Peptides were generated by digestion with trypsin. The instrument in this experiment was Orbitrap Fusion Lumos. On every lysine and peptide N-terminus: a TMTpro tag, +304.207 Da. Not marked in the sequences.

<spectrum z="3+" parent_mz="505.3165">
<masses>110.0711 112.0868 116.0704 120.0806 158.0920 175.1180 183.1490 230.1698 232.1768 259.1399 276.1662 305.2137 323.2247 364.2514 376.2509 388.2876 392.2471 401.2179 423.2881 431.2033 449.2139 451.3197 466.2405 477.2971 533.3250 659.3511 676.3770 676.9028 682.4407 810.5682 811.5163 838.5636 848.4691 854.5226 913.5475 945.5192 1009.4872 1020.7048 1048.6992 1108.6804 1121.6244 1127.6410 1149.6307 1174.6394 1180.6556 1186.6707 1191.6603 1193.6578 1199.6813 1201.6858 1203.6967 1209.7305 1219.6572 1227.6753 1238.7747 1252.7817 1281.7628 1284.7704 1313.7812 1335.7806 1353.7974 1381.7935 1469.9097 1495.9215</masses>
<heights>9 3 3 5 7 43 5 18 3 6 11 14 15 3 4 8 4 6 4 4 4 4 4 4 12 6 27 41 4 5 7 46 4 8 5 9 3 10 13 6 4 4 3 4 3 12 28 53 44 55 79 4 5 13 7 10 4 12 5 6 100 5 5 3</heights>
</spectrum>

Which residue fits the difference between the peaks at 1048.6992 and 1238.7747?
The peaks are 190.0755 apart, matching tryptophan (W) with oxidation to kynurenine with residue mass 190.0742.

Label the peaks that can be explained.
immonium R-NH3 (112.0868) | y1-NH3 (158.0920) | y1 (175.1180) | y2-NH3 (259.1399) | y2 (276.1662) | whole tag (305.2137) | internal PIW[Trp->Kynurenin] (401.2179) | y3-NH3 (449.2139) | y3 (466.2405) | y5-NH3 (659.3511) | y5 (676.3770) | a2 (810.5682) | b2 (838.5636) | a4 (1020.7048) | b4 (1048.6992) | y6 (1108.6804) | b5 (1238.7747)

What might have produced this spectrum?
TKPIW[Trp->Kynurenin]TR
How sure: 90%